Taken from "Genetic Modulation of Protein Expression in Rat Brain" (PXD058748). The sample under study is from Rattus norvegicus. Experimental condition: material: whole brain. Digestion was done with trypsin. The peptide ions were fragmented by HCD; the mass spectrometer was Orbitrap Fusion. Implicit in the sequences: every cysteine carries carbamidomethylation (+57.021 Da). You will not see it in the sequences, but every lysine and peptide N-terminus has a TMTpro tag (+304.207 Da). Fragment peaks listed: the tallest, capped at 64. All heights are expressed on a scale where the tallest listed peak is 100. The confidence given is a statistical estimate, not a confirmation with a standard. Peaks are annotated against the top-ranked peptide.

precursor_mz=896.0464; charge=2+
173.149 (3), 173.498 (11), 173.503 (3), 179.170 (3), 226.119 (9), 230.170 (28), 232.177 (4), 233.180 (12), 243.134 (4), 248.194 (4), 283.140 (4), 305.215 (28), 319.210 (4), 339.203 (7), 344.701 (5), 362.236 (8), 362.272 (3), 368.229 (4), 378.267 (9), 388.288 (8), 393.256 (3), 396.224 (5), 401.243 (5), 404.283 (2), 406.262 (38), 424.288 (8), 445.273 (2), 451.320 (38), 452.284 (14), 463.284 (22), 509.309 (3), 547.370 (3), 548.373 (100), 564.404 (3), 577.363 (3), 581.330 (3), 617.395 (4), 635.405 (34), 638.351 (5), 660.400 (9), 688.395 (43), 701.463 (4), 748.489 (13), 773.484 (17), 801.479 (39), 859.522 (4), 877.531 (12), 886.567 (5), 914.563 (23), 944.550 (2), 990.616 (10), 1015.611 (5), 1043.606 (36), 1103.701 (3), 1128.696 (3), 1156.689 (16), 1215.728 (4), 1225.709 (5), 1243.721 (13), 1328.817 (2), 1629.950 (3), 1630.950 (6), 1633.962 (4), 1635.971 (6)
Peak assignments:
451.320	y1 +K
548.373	y2 +P
635.405	y3 +S
748.489	y4 +L
877.531	y5 +E
990.616	y6 +L
1103.701	y7 +L
1328.817	y9 +PQ
406.262	b1 +T
463.284	b2 +G
688.395	b4 +PQ
801.479	b5 +L
914.563	b6 +L
1043.606	b7 +E
1156.689	b8 +L
1243.721	b9 +S
617.395	y3-H2O
859.522	y5-H2O
445.273	b2-H2O
1225.709	b9-H2O
378.267	a1
660.400	a4
773.484	a5
886.567	a6
1015.611	a7
1128.696	a8
1215.728	a9
226.119	int(PQ)
243.134	int(LE)
283.140	int(GPQ)
339.203	int(PQL)
396.224	int(GPQL)
452.284	int(PQLL)
581.330	int(PQLLE)
305.215	intact tag
Peptide: TGPQLLELSPK, high
Modified residues: only the fixed ones
Chemical formula: C69[13C]14H141N15[15N]4O23
Calculated monoisotopic mass: 1790.0799 Da
Precursor error: -0.9 ppm
Intensity explained: 79%
Bond coverage: 9 of 10
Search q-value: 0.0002
Measured neutral mass: 1790.078 Da